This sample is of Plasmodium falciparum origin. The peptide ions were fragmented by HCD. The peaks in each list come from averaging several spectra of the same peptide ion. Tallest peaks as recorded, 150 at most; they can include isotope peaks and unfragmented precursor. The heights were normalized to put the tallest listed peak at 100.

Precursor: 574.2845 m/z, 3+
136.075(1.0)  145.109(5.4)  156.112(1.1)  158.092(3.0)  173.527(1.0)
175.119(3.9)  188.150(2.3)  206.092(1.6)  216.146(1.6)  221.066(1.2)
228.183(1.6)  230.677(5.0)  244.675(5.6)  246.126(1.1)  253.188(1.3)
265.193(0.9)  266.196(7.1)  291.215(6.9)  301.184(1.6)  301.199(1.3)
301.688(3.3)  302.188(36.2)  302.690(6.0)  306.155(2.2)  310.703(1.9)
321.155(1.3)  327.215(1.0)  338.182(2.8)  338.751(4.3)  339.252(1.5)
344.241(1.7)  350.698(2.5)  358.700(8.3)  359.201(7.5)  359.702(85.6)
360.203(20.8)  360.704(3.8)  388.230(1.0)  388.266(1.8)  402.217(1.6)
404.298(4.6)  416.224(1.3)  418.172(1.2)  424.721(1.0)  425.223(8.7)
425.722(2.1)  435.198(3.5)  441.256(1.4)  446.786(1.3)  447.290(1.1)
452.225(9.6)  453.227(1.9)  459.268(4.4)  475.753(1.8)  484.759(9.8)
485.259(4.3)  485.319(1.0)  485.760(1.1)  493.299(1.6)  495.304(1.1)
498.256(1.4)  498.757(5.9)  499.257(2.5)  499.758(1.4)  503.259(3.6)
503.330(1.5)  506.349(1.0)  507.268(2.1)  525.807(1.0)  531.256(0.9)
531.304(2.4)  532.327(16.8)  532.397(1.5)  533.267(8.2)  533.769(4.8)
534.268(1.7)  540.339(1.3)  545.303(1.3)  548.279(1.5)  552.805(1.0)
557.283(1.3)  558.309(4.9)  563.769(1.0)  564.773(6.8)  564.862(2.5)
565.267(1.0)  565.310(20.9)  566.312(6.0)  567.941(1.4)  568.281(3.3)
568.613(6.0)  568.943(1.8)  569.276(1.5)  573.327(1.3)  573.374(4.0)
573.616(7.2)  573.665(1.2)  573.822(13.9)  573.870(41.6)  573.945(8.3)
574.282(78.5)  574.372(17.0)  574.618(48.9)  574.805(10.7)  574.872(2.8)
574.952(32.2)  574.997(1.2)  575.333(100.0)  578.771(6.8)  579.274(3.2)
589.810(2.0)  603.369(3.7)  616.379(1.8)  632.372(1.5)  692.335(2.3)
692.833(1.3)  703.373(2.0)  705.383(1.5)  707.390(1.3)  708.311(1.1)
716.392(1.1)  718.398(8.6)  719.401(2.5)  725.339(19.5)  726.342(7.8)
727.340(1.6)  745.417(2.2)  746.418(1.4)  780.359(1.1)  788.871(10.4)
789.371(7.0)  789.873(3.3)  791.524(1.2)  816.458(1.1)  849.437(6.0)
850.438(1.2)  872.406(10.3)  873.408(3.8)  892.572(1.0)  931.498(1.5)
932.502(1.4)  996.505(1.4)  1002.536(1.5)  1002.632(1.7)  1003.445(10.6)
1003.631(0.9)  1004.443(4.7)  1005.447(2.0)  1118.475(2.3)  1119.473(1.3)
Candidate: [iTRAQ4plex]-AK[iTRAQ4plex]DDMFC[Carbamidomethyl]LNYR
Probability: 99%
PTMs: an iTRAQ 4-plex tag on the N-terminus, an iTRAQ 4-plex tag on K2 and carbamidomethylation on C7
Source protein: Falcipain-1 (FP1, P25805)
Residues whose order the peaks leave open: none
Labelled peaks: 136.08 (Imm-Y); 145.11 (cleaved tag); 158.09 (y1-17); 175.12 (y1); 188.15 (a1); 216.15 (b1); 244.68 (b2^2); 302.19 (b3^2); 302.69 (b3^2 isotope); 321.16 (y2-17); 338.18 (y2); 350.70 (b4-18^2); 359.70 (b4^2); 360.20 (b4^2 isotope); 360.70 (b4^2 2nd isotope); 388.23 (int(K[iTRAQ4plex]D)); 425.22 (b5^2); 425.72 (b5^2 isotope); 435.20 (y3-17); 452.23 (y3); 453.23 (y3 isotope); 498.76 (b6^2); 499.26 (b6^2 isotope); 499.76 (b6^2 2nd isotope); 503.26 (int(K[iTRAQ4plex]DD)); 548.28 (y4-17); 565.31 (y4); 566.31 (y4 isotope); 568.28 (parent-18^3); 568.61 (parent-17^3); 568.94 (parent-17^3 isotope); 569.28 (parent-17^3 2nd isotope); 574.28 (parent^3); 574.62 (parent^3 isotope); 574.95 (parent^3 2nd isotope); 578.77 (b7^2); 579.27 (b7^2 isotope); 603.37 (b3); 692.34 (b9^2); 692.83 (b9^2 isotope); 708.31 (y5-17); 718.40 (b4); 719.40 (b4 isotope); 725.34 (y5); 726.34 (y5 isotope); 727.34 (y5 2nd isotope); 849.44 (b5); 850.44 (b5 isotope); 872.41 (y6); 873.41 (y6 isotope); 996.51 (b6); 1003.45 (y7); 1004.44 (y7 isotope); 1005.45 (y7 2nd isotope); 1118.48 (y8); 1119.47 (y8 isotope)